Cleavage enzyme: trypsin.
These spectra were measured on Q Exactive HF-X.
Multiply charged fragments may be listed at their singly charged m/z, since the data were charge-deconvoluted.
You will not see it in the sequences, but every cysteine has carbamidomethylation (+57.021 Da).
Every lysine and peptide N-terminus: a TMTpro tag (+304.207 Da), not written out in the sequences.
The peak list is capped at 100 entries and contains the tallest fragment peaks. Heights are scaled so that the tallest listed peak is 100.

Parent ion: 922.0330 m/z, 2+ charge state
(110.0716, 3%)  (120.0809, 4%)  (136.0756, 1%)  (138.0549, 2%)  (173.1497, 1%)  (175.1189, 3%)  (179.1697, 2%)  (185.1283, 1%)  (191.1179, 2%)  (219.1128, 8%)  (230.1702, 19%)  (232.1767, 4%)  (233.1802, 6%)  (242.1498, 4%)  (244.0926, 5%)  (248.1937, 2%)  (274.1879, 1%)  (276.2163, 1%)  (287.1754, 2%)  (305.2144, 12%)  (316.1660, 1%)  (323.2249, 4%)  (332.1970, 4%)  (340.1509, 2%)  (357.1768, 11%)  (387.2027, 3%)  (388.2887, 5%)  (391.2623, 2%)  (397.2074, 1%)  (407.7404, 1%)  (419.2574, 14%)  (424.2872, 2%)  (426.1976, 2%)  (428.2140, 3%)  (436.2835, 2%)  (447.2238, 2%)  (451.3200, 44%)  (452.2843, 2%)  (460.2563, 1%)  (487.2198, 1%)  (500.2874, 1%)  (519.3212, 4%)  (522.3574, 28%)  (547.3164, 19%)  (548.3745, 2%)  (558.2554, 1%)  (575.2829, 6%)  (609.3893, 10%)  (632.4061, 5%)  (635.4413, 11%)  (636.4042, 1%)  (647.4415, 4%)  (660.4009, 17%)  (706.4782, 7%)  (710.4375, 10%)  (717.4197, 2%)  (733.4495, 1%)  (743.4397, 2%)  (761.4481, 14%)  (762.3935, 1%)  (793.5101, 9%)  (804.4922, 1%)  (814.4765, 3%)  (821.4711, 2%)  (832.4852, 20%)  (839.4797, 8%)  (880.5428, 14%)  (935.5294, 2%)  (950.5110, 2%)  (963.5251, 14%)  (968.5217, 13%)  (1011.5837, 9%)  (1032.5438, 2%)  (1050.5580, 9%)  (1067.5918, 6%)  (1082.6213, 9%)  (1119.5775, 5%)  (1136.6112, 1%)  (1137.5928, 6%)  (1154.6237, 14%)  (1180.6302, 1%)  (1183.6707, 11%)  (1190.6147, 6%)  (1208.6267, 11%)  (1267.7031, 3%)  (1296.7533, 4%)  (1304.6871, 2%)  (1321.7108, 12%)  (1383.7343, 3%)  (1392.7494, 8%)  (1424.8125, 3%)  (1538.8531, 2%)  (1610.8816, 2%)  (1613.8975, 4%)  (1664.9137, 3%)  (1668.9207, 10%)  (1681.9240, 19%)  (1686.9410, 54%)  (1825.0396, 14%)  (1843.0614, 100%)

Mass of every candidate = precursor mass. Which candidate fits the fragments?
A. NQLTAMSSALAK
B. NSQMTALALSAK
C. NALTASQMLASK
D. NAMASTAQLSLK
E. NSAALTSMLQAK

Candidate A. The number of matched b and y ions is 22 for A, 9 for B, 5 for C, 4 for D and 8 for E.

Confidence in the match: 99%
Peak identities: {"185.13": "internal AL", "242.15": "internal QL", "305.21": "whole tag", "391.26": "a1+", "419.26": "b1+", "451.32": "y1+", "519.32": "a2+", "522.36": "y2+", "547.32": "b2+", "632.41": "a3+", "635.44": "y3+", "660.40": "b3+", "706.48": "y4+", "733.45": "a4+", "743.44": "b4-H2O+", "761.45": "b4+", "793.51": "y5+", "804.49": "a5+", "814.48": "b5-H2O+", "832.49": "b5+", "880.54": "y6+", "935.53": "a6+", "963.53": "b6+", "1011.58": "y7+", "1032.54": "b7-H2O+", "1050.56": "b7+", "1082.62": "y8+", "1119.58": "b8-H2O+", "1137.59": "b8+", "1180.63": "a9+", "1183.67": "y9+", "1190.61": "b9-H2O+", "1208.63": "b9+", "1296.75": "y10+", "1304.69": "b10-NH3+", "1321.71": "b10+", "1392.75": "b11+", "1424.81": "y11+", "1843.06": "p+"}